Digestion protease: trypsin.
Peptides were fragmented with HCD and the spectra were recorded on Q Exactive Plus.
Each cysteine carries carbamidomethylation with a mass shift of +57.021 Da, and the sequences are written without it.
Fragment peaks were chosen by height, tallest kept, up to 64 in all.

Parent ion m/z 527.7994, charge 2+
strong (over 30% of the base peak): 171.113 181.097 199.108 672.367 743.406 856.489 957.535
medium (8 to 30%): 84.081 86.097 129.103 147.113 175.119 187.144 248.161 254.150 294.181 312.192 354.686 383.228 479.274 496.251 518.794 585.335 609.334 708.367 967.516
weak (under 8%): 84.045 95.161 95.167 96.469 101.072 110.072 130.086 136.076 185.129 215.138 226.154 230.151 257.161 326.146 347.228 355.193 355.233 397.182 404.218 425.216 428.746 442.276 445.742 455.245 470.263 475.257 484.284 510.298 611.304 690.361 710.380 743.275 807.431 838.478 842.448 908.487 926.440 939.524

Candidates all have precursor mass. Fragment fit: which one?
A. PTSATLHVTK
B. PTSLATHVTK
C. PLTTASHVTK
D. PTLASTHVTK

Option: D; peptide: PTLASTHVTK. Matches among the b and y ions: 14 for A, 16 for B, 13 for C and 20 for D.

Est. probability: 99%
Ions assigned: 84.081: immonium K-NH3, 86.097: immonium L/I, 110.072: immonium H, 129.103: y1-H2O, 130.086: y1-NH3, 147.113: y1, 171.113: a2, 181.097: b2-H2O, 185.129: LA internal, 187.144: TL-CO internal, 199.108: b2, 215.138: TL internal, 230.151: y2-H2O, 248.161: y2, 294.181: b3-H2O, 312.192: b3, 326.146: STH internal, 347.228: y3, 354.686: b7 2+, 355.233: a4, 383.228: b4, 397.182: ASTH internal, 404.218: b8 2+, 425.216: STHV internal, 428.746: y8 2+, 445.742: b9-H2O 2+, 470.263: b5, 479.274: y9 2+, 484.284: y4, 518.794: p-H2O 2+, 585.335: y5, 672.367: y6, 690.361: b7-H2O, 708.367: b7, 743.406: y7, 807.431: b8, 838.478: y8-H2O, 856.489: y8, 908.487: b9, 939.524: y9-H2O, 957.535: y9